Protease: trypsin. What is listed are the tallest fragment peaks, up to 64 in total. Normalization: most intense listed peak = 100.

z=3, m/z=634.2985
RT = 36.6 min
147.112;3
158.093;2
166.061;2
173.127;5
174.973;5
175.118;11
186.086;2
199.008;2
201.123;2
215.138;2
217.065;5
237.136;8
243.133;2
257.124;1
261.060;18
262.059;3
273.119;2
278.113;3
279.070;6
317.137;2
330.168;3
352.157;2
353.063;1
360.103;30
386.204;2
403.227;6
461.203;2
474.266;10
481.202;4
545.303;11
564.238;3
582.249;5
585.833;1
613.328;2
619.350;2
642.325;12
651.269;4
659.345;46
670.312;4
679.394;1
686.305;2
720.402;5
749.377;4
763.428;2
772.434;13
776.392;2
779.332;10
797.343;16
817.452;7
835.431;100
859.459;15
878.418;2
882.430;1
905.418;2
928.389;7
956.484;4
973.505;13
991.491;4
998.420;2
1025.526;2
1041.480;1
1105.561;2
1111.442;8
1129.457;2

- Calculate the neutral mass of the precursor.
  Taking the proton mass 1.00728 off the m/z and then multiplying by 3 gives 1899.874 Da.

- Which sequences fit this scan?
  VHDETSQMNSINAAIDR
Confidence: 99%

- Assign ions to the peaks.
  175.118: y(1)
403.227: y(3)
474.266: y(4)
545.303: y(5)
659.345: y(6)
772.434: y(7)
859.459: y(8)
973.505: y(9)
237.136: b(2)
352.157: b(3)
481.202: b(4)
582.249: b(5)
797.343: b(7)
928.389: b(8)
1129.457: b(10)
158.093: y(1)-NH3
273.119: y(2)-NH3
386.204: y(3)-NH3
642.325: y(6)-NH3
956.484: y(9)-NH3
564.238: b(5)-H2O
651.269: b(6)-H2O
779.332: b(7)-H2O
1111.442: b(10)-H2O
173.127: int SI-CO
186.086: int NA
201.123: int SI
257.124: int NAA

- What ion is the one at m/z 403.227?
  m/z: 403.227 | Ion: y(3) | Description: the last 3 residues (IDR), charge 1+

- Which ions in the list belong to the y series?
  y1, y3, y4, y5, y6, y7, y8 and y9.